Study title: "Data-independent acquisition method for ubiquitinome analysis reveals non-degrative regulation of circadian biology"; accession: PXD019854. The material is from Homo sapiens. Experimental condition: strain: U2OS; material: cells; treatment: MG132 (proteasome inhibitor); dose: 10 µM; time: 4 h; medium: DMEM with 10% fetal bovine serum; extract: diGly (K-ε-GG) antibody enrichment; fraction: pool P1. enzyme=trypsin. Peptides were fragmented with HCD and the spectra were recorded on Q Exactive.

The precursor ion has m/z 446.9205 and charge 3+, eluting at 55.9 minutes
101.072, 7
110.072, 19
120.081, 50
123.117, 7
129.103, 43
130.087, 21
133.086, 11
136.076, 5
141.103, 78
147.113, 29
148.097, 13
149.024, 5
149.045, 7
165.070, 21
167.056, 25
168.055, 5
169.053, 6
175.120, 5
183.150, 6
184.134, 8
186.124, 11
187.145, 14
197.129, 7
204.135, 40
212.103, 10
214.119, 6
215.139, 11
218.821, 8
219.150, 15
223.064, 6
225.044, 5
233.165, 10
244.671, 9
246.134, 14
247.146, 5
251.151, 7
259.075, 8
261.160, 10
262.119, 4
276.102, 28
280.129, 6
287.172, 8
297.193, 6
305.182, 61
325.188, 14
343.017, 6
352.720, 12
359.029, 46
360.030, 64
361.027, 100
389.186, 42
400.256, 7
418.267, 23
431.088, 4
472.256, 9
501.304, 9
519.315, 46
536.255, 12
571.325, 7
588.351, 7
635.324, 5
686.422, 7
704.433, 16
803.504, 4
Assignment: M[+15.9949]QIFVK[+57.0215]TLTGK 90%
PTMs: oxidation on M1 and carbamidomethylation on K6 | Calculated monoisotopic mass: 1337.7377 Da | Error: +1.5 ppm | Explained intensity: 47% | Cleavages seen: 9 of 10 | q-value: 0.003 | Residues whose order the peaks leave open: M1-Q2
Fragment ions:
101.072  imm Q
120.081  imm F
129.103  y(1)-H2O
130.087  y(1)-NH3
147.113  y(1)
186.124  y(2)-H2O
204.135  y(2)
212.103  b(2)-CH4SO
259.075  b(2)-NH3
276.102  b(2)
287.172  y(3)-H2O
305.182  y(3)
325.188  b(3)-CH4SO
352.720  y(6)++
389.186  b(3)
400.256  y(4)-H2O
418.267  y(4)
472.256  b(4)-CH4SO
501.304  y(5)-H2O
519.315  y(5)
536.255  b(4)
571.325  b(5)-CH4SO
635.324  b(5)
686.422  y(6)-H2O
704.433  y(6)
803.504  y(7)